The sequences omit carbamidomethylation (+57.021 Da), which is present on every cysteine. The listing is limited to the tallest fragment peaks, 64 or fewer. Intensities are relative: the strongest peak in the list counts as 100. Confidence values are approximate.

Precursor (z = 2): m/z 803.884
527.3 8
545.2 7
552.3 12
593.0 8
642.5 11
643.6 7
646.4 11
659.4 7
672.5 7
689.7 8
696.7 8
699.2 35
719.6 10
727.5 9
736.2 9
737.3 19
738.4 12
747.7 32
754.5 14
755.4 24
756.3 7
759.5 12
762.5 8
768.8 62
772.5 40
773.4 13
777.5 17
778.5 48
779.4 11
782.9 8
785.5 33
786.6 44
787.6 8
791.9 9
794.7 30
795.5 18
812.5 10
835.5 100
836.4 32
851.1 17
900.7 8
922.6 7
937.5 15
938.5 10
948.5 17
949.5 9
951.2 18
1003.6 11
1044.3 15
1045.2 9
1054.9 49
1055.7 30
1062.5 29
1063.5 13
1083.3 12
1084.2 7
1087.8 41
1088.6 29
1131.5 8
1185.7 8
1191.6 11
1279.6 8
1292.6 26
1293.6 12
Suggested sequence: TNVTENLGPEFEEK 0.99
Elemental formula: C69H107N17O27 | Monoisotopic mass: 1605.7522 Da | Cleavages seen: 8 of 13 | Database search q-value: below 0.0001 | Measured neutral mass: 1605.753 Da | Order taken from the database: T1-N2, P9-E10, F11-K14
Fragment assignments:
527.3 8 b_5-18
545.2 7 b_5
552.3 12 y_4
593.0 8 ?
642.5 11 ?
643.6 7 ?
646.4 11 ?
659.4 7 b_6
672.5 7 ?
689.7 8 ?
696.7 8 y_12^2
699.2 35 ?
719.6 10 ?
727.5 9 ?
736.2 9 ?
737.3 19 ?
738.4 12 ?
747.7 32 ?
754.5 14 ?
755.4 24 b_7-17
756.3 7 b_7-17 iso1
759.5 12 ?
762.5 8 ?
768.8 62 ?
772.5 40 b_7
773.4 13 b_7 iso1
777.5 17 ?
778.5 48 y_6
779.4 11 y_6 iso1
782.9 8 ?
785.5 33 ?
786.6 44 ?
787.6 8 ?
791.9 9 ?
794.7 30 precursor-18^2
795.5 18 ?
812.5 10 b_8-17
835.5 100 y_7
836.4 32 y_7 iso1
851.1 17 ?
900.7 8 ?
922.6 7 ?
937.5 15 ?
938.5 10 ?
948.5 17 y_8
949.5 9 y_8 iso1
951.2 18 ?
1003.6 11 ?
1044.3 15 ?
1045.2 9 ?
1054.9 49 ?
1055.7 30 b_10
1062.5 29 y_9
1063.5 13 y_9 iso1
1083.3 12 ?
1084.2 7 ?
1087.8 41 ?
1088.6 29 ?
1131.5 8 ?
1185.7 8 b_11-17
1191.6 11 y_10
1279.6 8 ?
1292.6 26 y_11
1293.6 12 y_11 iso1

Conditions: Origin (species): Magallana gigas. Conditions of this sample: material: gill mitochondria; extract: phosphoprotein-enriched mitochondrial proteins. The peptides result from digestion with trypsin. Fragment m/z values are accurate only to about 0.5.